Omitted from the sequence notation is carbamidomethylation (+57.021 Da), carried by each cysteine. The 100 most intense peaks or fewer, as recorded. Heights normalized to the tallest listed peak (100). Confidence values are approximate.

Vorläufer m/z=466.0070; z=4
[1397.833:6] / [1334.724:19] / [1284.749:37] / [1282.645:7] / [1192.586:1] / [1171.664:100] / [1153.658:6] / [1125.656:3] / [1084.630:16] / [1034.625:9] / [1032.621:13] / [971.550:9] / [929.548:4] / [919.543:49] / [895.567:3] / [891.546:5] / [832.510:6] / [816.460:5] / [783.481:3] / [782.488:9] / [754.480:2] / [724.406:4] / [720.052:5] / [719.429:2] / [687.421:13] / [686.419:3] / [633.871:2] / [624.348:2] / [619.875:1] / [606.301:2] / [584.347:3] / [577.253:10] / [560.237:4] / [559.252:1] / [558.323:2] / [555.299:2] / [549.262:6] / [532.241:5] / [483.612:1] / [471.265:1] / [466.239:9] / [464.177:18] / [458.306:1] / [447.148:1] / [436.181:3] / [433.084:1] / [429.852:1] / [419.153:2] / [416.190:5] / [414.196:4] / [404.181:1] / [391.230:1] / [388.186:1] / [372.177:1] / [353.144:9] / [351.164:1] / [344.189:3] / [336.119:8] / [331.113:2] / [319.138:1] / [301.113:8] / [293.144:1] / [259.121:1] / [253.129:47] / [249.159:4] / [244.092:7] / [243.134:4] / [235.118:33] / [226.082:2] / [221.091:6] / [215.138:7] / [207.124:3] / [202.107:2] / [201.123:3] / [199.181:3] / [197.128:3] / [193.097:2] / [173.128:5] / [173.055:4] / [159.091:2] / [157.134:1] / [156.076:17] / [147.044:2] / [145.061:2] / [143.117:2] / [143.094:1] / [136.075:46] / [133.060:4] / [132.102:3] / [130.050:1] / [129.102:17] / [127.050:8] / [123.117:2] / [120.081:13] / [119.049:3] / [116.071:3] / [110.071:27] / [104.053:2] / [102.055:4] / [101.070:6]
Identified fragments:
156.076	y1 +H
253.129	y2 +P
971.550	y8
1084.630	y9 +L
1171.664	y10 +S
391.230	y10^3
1284.749	y11 +L
1397.833	y12 +L
221.091	b2 +YG
336.119	b3 +D
464.177	b4 +Q
577.253	b5 +L
235.118	y2-H2O
372.177	y3-H2O
1153.658	y10-H2O
633.871	y11-H2O^2
447.148	b4-NH3
559.252	b5-H2O
560.237	b5-NH3
193.097	a2
436.181	a4
549.262	a5
145.061	int. GD-CO
173.055	int. GD
173.128	int. LS-CO
201.123	int. LS
244.092	int. DQ
301.113	int. GDQ
414.196	int. GDQL
471.265	int. SLNR
101.070	Q immonium
110.071	H immonium
136.075	Y immonium
Peptide call: YGDQLLSLNRIVVHPH
Confidence in the match: confident, 99%
Not ruled out: none found
PTMs: none
Theoretical neutral mass: 1860.0006 Da
Matched intensity: 58%
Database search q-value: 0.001
Protein match: Tryptase beta-2 (Tpsb2, P21845)
Protein's organism: Mus musculus
Order taken from the database: Y1-G2, N9-H14

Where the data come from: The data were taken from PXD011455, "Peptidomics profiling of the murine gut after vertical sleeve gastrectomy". This sample is of Mus musculus origin. Experimental condition: extract: 80% acetonitrile supernatant, HLB solid phase extraction, reduced and alkylated peptides. The peptides under study were measured in the absence of a protease digestion step. Instrument | Q Exactive.